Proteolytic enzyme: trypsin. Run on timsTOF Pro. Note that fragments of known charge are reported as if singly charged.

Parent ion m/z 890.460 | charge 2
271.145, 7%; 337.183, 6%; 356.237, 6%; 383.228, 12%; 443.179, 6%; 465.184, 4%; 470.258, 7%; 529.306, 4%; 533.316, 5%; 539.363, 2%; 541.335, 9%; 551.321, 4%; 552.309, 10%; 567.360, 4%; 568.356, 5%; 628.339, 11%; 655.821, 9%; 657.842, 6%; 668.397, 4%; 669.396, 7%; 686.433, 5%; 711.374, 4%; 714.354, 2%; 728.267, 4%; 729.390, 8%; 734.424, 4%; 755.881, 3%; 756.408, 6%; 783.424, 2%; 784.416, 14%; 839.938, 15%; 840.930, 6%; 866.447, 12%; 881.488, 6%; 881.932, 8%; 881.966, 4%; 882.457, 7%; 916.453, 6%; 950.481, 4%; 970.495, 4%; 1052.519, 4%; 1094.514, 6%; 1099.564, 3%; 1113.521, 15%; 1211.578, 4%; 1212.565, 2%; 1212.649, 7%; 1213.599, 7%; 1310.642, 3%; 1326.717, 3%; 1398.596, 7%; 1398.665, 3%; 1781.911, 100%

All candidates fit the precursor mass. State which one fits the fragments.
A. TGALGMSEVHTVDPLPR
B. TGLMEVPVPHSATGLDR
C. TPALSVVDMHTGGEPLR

Chosen: C (TPALSVVDMHTGGEPLR). Matches among the b and y ions: 1 for A, 1 for B and 12 for C.

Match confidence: confident
What each peak is:
m/z 383.228: b4
m/z 470.258: b5
m/z 551.321: b6-H2O
m/z 628.339: y6
m/z 655.821: y12++
m/z 668.397: b7
m/z 711.374: y7-H2O
m/z 729.390: y7
m/z 755.881: y14++
m/z 783.424: b8
m/z 839.938: y16++
m/z 866.447: y8
m/z 881.932: precursor-NH3++
m/z 1094.514: y10-H2O
m/z 1211.578: y11
m/z 1310.642: y12